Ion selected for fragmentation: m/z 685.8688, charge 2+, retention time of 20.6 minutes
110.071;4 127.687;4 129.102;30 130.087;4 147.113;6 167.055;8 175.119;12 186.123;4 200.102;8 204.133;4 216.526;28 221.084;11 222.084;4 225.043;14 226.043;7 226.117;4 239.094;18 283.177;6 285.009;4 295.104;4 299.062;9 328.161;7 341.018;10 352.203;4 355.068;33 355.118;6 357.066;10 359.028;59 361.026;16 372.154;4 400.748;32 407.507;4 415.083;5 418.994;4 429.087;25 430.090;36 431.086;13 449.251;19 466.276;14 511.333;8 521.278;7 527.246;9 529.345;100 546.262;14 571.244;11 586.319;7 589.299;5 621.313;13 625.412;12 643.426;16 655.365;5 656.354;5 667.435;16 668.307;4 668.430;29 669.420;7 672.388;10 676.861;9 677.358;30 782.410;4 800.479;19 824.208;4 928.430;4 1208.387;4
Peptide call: AQQQDKPPRFR (0.98)
Formula: C59H95N21O17 | Mass error: +1.1 ppm | Matched intensity: 20% | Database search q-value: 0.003 | Taxon: Mus musculus
Fragment annotation:
175.119 → y1
672.388 → y5
800.479 → y6
400.748 → y6^2+
586.319 → y9^2+
200.102 → b2
328.161 → b3
571.244 → b5
655.365 → y5-NH3
449.251 → y7-H2O^2+
676.861 → parent-H2O^2+
677.358 → parent-NH3^2+

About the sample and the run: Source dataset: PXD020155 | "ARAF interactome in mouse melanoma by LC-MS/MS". Organism(s): Mus musculus. Experimental condition: strain: NRAS-mutated mouse melanoma cells; material: cultured melanoma cells; medium: HAM F-12 with 10% fetal bovine serum; extract: anti-ARAF immunoprecipitation, on-bead tryptic digest. Digested with trypsin. Instrument: Q Exactive HF-X, HCD.